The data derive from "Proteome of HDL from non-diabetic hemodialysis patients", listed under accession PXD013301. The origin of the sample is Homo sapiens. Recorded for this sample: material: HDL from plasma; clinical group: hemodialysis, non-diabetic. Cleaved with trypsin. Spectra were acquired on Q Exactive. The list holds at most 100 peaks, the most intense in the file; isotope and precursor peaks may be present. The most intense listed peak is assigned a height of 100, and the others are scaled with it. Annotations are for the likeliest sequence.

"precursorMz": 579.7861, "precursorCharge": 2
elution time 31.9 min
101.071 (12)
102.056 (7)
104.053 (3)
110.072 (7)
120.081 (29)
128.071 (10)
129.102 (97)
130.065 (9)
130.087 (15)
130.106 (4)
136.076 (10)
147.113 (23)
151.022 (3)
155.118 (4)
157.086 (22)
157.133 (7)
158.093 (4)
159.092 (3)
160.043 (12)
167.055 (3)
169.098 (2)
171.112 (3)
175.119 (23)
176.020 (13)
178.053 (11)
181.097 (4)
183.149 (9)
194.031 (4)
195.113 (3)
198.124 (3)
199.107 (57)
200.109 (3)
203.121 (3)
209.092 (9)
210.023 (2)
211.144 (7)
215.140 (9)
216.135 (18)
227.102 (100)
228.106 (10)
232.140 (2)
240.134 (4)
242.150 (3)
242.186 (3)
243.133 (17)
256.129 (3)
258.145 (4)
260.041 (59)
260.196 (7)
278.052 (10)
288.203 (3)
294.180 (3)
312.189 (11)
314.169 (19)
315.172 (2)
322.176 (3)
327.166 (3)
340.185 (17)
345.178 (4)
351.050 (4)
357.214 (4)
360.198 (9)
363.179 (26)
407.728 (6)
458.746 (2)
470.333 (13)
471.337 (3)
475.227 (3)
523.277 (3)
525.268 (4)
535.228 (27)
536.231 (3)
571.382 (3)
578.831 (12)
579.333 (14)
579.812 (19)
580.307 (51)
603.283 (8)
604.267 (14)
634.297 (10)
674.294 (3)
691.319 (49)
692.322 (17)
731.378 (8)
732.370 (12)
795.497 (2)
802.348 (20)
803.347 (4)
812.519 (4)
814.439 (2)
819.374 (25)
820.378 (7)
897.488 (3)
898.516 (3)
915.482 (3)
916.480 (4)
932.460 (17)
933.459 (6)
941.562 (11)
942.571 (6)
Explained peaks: 175.119 (y1 +R), 232.140 (y2 +G), 363.179 (y3 +M), 535.228 (y5 +GD), 634.297 (y6 +V), 691.319 (y7 +G), 819.374 (y8 +Q), 932.460 (y9 +L), 227.102 (b2 +[+26.0157]-EA), 340.185 (b3 +L), 525.268 (b5 +QG), 158.093 (y1-NH3), 674.294 (y7-NH3), 802.348 (y8-NH3), 209.092 (b2-H2O), 322.176 (b3-H2O), 128.071 (a1), 199.107 (a2), 312.189 (a3), 242.150 (int(LQ)), 101.071 (Q immonium), 102.056 (E immonium), 104.053 (M immonium), 200.109 (a2 isotope), 228.106 (b2 isotope), 536.231 (y5 isotope), 692.322 (y7 isotope), 803.347 (y8-NH3 isotope), 820.378 (y8 isotope), 933.459 (y9 isotope)
Best hit: [+26.0157]-EALQGVGDMGR
Match probability: 0.85
Modifications: an acetaldehyde adduct on the N-terminus
Calculated mass: 1157.5499 Da
Explained intensity: 41%
Observed mass: 1157.558 Da
Order not fixed by the main ion series: E1-A2, G7-D8